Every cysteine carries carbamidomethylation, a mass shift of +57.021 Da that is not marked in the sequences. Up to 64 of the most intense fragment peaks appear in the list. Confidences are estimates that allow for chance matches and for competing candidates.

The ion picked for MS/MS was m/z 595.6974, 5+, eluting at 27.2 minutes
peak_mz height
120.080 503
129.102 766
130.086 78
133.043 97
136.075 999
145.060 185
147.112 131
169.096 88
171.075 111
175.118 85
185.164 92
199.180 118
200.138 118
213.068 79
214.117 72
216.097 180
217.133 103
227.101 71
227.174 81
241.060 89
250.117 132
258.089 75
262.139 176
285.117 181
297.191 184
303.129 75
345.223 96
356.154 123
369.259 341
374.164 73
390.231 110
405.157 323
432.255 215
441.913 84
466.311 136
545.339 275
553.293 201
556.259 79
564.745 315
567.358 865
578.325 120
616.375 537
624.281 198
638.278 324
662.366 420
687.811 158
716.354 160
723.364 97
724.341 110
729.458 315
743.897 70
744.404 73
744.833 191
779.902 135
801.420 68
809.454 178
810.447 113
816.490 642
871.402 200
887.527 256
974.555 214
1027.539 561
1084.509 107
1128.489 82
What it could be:
1. CPFPSRPDNGFVNYPAKPTLYYKDK (0.99)
Monoisotopic mass: 2973.4483 Da | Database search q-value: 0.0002 | Protein: Beta-2-glycoprotein 1 (APOH, P02749) | Residues: 205-229 | Protein's organism: Homo sapiens | Neutral mass: 2973.451 Da
Interpreted peaks: 120.080 -> immonium F; 129.102 -> y1-18; 130.086 -> y1-17; 133.043 -> a1; 136.075 -> immonium Y; 147.112 -> y1; 258.089 -> b2; 262.139 -> y2; 297.191 -> PAK internal; 390.231 -> y3; 405.157 -> b3; 441.913 -> y11^3+; 553.293 -> y4; 564.745 -> b10^2+; 578.325 -> y9^2+; 638.278 -> b11^2+; 662.366 -> y11^2+; 687.811 -> b12^2+; 716.354 -> y5; 743.897 -> y12^2+; 744.404 -> y12^2+ iso1; 744.833 -> b13^2+; 1027.539 -> y8; 1128.489 -> b10

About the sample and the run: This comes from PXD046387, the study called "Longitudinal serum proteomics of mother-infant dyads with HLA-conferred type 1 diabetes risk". organism=Homo sapiens. Experimental condition: material: serum; clinical group: HLA-conferred type 1 diabetes risk; time: time of delivery. Protease for the digest: trypsin. Recorded with HCD fragmentation (instrument: Q Exactive HF).